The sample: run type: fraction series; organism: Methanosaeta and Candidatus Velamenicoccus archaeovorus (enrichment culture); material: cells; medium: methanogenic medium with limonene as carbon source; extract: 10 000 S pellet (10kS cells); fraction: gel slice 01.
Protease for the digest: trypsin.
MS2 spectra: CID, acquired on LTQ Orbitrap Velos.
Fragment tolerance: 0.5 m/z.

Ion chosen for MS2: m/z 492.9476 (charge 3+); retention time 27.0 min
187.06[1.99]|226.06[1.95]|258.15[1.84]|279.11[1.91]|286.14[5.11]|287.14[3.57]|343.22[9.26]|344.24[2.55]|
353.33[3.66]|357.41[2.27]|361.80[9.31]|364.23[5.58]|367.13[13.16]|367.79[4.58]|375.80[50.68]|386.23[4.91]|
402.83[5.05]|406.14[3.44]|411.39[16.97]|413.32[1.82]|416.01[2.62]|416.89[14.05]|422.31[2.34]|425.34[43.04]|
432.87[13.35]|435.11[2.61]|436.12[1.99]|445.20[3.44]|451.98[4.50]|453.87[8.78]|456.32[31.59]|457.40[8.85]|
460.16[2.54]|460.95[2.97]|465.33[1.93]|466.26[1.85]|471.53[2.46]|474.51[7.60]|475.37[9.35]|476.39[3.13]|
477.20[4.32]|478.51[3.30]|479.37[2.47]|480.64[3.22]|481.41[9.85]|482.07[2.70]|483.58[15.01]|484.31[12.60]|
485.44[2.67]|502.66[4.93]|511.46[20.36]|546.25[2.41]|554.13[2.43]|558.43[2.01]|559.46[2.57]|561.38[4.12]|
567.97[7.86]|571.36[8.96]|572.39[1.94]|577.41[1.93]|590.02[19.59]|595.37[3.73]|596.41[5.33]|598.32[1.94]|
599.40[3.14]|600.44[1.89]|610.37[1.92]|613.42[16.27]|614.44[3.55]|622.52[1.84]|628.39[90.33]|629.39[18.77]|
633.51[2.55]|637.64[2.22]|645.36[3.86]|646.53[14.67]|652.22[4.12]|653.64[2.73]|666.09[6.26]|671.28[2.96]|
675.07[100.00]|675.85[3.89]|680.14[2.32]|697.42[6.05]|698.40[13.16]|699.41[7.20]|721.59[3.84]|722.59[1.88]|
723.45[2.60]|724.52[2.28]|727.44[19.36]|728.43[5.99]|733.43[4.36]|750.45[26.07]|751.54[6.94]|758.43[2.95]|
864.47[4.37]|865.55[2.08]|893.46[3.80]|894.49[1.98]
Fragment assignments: 343.22 [y3], 375.80 [b7++], 386.23 [b4], 411.39 [b12+++], 425.34 [b8++], 432.87 [y8++], 453.87 [b9++], 456.32 [y4], 457.40 [y4 13C], 511.46 [b10++], 571.36 [y5], 572.39 [y5 13C], 590.02 [y11++], 595.37 [b6-H2O], 596.41 [b6-NH3], 613.42 [b6], 614.44 [b6 13C], 628.39 [y6], 629.39 [y6 13C], 646.53 [y12++], 675.07 [y13++], 727.44 [y7], 728.43 [y7 13C], 750.45 [b7], 751.54 [b7 13C], 864.47 [y8], 865.55 [y8 13C]
Best match: KGISVQHVGDLPAR
Match confidence: near certain, 99%
Chemical formula: C64H109N21O19; Monoisotopic mass: 1475.8209 Da; Share of listed intensity explained: 64%; Cleavages seen: 11 of 13; Stretches of unproven order: V5-Q6, A13-R14